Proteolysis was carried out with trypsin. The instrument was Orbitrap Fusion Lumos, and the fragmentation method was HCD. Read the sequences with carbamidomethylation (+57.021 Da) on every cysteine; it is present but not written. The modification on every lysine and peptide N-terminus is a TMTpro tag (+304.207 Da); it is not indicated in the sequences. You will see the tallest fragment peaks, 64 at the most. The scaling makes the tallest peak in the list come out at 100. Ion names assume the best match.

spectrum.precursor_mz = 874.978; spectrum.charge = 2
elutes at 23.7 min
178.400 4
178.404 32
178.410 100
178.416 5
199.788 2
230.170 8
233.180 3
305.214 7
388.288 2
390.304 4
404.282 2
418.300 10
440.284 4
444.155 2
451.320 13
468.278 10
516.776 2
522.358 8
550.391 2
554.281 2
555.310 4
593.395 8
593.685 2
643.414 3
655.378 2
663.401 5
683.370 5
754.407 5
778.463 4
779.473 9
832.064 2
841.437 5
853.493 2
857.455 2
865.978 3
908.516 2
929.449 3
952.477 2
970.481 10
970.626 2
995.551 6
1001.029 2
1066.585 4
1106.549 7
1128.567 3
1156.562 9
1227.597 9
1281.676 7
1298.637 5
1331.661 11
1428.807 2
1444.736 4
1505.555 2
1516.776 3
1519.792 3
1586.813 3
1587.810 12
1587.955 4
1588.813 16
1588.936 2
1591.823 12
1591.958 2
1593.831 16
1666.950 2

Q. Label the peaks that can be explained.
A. {"451.320": "y1 +K", "522.358": "y2 +A", "593.395": "y3 +A", "779.473": "y4 +W", "908.516": "y5 +E", "995.551": "y6 +S", "1066.585": "y7 +A", "1281.676": "y9 +SQ", "468.278": "b1 +Y", "555.310": "b2 +S", "683.370": "b3 +Q", "754.407": "b4 +A", "841.437": "b5 +S", "970.481": "b6 +E", "1156.562": "b7 +W", "1227.597": "b8 +A", "1298.637": "b9 +A", "952.477": "b6-H2O", "440.284": "a1", "655.378": "a3", "1128.567": "a7", "865.978": "precursor-H2O++", "305.214": "whole tag"}

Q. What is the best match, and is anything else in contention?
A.
1. YSQASEWAAK	0.99

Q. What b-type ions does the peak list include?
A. b1, b2, b3, b4, b5, b6, b7, b8 and b9.

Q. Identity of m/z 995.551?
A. m/z 995.551 is identified as y6, representing the last 6 residues (SEWAAK), charge 1+.

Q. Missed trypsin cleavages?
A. No missed sites.